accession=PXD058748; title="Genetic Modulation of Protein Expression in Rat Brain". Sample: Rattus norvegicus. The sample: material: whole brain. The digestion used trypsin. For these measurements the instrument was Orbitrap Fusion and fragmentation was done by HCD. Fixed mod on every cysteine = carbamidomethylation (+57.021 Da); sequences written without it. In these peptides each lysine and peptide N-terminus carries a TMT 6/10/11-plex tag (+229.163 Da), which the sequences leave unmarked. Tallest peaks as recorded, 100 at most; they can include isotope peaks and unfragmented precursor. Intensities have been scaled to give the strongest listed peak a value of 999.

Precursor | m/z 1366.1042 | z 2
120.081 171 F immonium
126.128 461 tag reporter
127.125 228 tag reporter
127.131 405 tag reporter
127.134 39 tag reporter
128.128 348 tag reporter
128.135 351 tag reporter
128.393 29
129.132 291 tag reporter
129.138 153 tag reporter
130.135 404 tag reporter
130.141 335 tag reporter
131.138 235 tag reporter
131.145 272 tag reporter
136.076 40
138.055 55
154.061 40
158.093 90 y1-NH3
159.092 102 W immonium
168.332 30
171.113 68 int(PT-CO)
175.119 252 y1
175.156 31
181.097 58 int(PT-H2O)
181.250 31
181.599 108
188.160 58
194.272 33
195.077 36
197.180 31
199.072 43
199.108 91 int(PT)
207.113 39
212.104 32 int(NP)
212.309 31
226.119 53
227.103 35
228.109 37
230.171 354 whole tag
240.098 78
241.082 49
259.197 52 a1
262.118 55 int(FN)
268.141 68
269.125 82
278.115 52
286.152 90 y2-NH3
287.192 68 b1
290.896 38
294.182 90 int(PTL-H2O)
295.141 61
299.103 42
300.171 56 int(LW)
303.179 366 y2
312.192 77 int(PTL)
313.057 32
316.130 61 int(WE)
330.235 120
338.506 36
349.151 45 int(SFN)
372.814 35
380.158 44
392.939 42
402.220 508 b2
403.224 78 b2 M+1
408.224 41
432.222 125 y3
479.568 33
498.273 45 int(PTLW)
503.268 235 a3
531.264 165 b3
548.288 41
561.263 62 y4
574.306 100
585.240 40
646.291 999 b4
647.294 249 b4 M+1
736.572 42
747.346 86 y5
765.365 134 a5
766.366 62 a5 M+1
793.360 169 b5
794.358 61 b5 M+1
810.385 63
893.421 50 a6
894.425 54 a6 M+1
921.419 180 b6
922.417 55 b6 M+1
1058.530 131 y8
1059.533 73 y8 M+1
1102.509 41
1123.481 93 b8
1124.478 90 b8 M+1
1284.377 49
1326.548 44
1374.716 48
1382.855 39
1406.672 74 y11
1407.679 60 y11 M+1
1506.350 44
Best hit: GDEDFQSDSDSFNPTLWEEQR (prob. 0.99)
Formula: C114[13C]4H168N29[15N]O45
Monoisotopic mass: 2730.1884 Da
Precursor mass error: +2.0 ppm
Explained intensity: 82%
Backbone bonds with an ion: 14 of 20
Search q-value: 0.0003
Neutral mass: 2730.194 Da